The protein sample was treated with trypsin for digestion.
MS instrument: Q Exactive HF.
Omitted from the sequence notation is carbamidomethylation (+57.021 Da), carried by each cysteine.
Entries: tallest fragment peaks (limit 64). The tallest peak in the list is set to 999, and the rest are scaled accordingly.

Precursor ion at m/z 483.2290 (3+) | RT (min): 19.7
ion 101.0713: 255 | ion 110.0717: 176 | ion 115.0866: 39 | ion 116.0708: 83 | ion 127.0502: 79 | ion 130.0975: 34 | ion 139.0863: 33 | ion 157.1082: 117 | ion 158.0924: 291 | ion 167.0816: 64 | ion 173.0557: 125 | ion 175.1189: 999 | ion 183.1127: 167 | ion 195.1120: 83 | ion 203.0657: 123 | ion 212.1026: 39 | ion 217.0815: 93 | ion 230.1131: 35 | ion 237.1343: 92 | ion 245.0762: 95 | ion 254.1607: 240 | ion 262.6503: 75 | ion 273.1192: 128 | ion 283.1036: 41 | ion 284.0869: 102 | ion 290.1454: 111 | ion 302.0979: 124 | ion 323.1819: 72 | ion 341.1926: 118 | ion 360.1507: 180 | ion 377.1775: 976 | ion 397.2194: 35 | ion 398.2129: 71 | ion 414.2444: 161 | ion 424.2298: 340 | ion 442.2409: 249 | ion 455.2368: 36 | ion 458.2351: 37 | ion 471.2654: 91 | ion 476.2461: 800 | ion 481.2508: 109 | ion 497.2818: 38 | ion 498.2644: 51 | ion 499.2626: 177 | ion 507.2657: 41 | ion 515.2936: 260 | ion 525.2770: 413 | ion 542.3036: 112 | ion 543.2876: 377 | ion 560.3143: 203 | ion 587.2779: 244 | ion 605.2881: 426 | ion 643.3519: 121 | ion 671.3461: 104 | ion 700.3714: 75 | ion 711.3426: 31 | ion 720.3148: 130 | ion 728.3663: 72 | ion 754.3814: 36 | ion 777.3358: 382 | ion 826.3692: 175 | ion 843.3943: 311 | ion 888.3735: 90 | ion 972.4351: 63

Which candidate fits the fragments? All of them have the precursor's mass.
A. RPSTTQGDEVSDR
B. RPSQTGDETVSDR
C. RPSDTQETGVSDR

Option A.

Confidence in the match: firm
Fragment ions:
  175.12 y1
  290.15 y2
  377.18 y3
  476.25 y4
  605.29 y5
  720.31 y6
  777.34 y7
  254.16 b2
  341.19 b3
  442.24 b4
  543.29 b5
  671.35 b6
  728.37 b7
  843.39 b8
  972.44 b9
  157.11 y1-H2O
  158.09 y1-NH3
  273.12 y2-NH3
  360.15 y3-NH3
  458.24 y4-H2O
  230.11 y4-NH3++
  587.28 y5-H2O
  888.37 y8-NH3
  237.13 b2-NH3
  323.18 b3-H2O
  424.23 b4-H2O
  525.28 b5-H2O
  711.34 b7-NH3
  826.37 b8-NH3
  414.24 a4
  515.29 a5
  643.35 a6
  700.37 a7
  173.06 int(GD)
  203.07 int(SD)
  217.08 int(DE-CO)
  245.08 int(DE)
  284.09 int(GDE-H2O)
  302.10 int(GDE)
  101.07 immonium Q